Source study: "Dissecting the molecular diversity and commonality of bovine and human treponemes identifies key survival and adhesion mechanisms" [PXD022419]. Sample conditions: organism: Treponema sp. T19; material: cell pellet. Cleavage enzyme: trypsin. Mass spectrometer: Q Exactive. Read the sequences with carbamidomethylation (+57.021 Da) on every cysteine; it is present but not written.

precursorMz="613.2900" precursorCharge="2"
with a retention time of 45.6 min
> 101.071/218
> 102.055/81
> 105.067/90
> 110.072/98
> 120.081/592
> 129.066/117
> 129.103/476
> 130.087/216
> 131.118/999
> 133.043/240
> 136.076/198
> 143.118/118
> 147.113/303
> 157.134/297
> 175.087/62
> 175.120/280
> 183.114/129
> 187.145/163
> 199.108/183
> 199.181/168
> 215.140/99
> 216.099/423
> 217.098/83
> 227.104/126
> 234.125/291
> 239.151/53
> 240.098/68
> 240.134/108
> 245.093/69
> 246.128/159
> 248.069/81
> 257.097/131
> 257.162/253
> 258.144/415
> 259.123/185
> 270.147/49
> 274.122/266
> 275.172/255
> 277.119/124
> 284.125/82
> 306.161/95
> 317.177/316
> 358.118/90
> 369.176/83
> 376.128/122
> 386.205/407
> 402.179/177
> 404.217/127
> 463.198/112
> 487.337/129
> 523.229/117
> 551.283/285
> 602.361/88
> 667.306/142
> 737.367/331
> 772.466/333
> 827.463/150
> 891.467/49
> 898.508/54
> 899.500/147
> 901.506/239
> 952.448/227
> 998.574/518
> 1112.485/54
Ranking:
  LCSQWFEQK: 0.99
Modifications: only the fixed ones
Protein match: TDP-4-keto-6-deoxy-D-glucose transaminase (HMPREF9195_00279, A0AA87NRI5)
Position in protein: 35-43
Neutral mass: 1224.565 Da
Peak identities: 101.071 immonium Q, 102.055 immonium E, 120.081 immonium F, 129.103 y1-H2O+, 130.087 y1-NH3+, 133.043 immonium C(cam), 147.113 y1+, 246.128 a2+, 257.162 y2-H2O+, 258.144 y2-NH3+, 274.122 b2+, 275.172 y2+, 358.118 internal CSQ-H2O, 376.128 internal CSQ, 386.205 y3-H2O+, 402.179 internal SQW, 404.217 y3+, 463.198 internal WFE, 551.283 y4+, 737.367 y5+, 952.448 y7+, 1112.485 y8+